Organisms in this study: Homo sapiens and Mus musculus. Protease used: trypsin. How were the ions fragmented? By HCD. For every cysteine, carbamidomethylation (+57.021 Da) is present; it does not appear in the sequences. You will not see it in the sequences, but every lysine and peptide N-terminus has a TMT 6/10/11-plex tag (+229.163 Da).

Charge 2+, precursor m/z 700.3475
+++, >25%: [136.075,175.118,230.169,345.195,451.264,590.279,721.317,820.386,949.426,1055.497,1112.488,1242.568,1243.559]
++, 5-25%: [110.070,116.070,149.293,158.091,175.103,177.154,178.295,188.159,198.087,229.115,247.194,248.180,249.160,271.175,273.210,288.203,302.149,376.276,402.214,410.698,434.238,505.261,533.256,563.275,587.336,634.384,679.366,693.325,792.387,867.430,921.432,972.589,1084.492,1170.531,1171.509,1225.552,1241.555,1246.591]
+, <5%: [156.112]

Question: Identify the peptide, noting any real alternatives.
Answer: DGMGMVEYLR
Conf.: 0.99

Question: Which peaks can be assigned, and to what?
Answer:
m/z 175.118: y1
m/z 288.203: y2
m/z 451.264: y3
m/z 867.430: y7
m/z 1055.497: y9
m/z 345.195: b1
m/z 402.214: b2
m/z 533.256: b3
m/z 590.279: b4
m/z 721.317: b5
m/z 820.386: b6
m/z 949.426: b7
m/z 1112.488: b8
m/z 158.091: y1-NH3
m/z 271.175: y2-NH3
m/z 434.238: y3-NH3
m/z 563.275: y4-NH3
m/z 505.261: a3
m/z 693.325: a5
m/z 792.387: a6
m/z 921.432: a7
m/z 1084.492: a8
m/z 229.115: int(VE)
m/z 136.075: immonium Y
m/z 230.169: intact tag

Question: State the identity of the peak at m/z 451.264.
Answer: For m/z 451.264, the assignment is y3: the last 3 residues (YLR), charge 1+.

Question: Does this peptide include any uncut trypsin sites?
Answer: No.

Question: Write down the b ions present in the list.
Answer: b1, b2, b3, b4, b5, b6, b7 and b8.